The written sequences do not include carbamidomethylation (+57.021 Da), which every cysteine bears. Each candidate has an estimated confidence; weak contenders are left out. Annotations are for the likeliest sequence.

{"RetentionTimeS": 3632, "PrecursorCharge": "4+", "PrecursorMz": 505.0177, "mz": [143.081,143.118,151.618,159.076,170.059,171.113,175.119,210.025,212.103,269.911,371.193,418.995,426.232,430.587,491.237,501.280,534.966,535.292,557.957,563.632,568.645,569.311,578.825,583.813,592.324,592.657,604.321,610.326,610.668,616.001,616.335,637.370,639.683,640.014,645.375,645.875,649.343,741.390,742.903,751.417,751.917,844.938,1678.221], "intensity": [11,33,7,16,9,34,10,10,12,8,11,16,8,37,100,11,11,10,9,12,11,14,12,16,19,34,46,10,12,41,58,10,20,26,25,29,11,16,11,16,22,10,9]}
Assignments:
175.119	y1 +R
491.237	y5
604.321	y6 +I
741.390	y7 +H
371.193	y7²⁺
535.292	y10²⁺ +LSQ
583.813	y11²⁺ +P
844.938	y15²⁺
563.632	y15³⁺
649.343	y18³⁺ +SAV
159.076	b2 +AS
426.232	b8²⁺
212.103	b3-H2O
Candidate: ASAVHRQTPLSQHIGAMGR (99%)
Chemical formula: C84H141N31O25S | Calculated monoisotopic mass: 2016.0436 Da | Error: -0.9 ppm | Explained intensity: 33% | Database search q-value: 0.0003 | Precursor neutral mass: 2016.042 Da

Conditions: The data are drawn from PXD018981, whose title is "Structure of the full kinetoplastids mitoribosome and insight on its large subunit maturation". Organisms in this study: Leishmania tarentolae and Trypanosoma cruzi cruzi. Proteins precipitated in cold ammonium acetate/methanol, digested with trypsin, analysed by nanoLC-MS/MS on a Q Exactive Plus with EASY-nanoLC 1000, label-free. Protein digestion was performed with trypsin.